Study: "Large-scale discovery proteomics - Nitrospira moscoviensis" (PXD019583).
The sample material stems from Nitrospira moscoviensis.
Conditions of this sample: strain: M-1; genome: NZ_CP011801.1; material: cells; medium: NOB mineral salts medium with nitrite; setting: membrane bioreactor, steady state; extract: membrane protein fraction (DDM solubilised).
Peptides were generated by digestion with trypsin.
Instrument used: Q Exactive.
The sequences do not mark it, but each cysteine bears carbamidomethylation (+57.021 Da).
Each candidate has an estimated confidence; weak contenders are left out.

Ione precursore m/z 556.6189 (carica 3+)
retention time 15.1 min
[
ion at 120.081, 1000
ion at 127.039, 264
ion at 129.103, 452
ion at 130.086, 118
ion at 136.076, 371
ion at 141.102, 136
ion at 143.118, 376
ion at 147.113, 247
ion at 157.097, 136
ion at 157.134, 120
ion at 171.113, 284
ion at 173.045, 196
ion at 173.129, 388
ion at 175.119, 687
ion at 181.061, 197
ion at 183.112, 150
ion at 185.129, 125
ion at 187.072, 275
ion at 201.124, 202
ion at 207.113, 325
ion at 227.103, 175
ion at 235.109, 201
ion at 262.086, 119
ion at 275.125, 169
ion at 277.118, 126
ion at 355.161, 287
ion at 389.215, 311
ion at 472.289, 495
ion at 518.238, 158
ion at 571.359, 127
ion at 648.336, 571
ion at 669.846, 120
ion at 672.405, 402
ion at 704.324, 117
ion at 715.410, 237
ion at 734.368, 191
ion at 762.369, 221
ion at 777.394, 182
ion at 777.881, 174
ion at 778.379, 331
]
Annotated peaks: 175.119 = y1, 389.215 = y3, 704.324 = y6, 669.846 = y11^2, 734.368 = y12^2, 777.881 = y13^2, 201.124 = b2, 183.112 = b2-H2O, 173.129 = a2
Match: LSELVREHAEDVDR
Match confidence: 90%
Modified residues: none | Molecular formula: C69H114N22O26 | Calculated mass: 1666.8275 Da | Mass error: +4.4 ppm | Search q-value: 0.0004 | Source protein: Uncharacterized protein (NITMOv2_2413, A0A0K2GD02) | Location: 46-59 | Taxon: Nitrospira moscoviensis | Precursor neutral mass: 1666.835 Da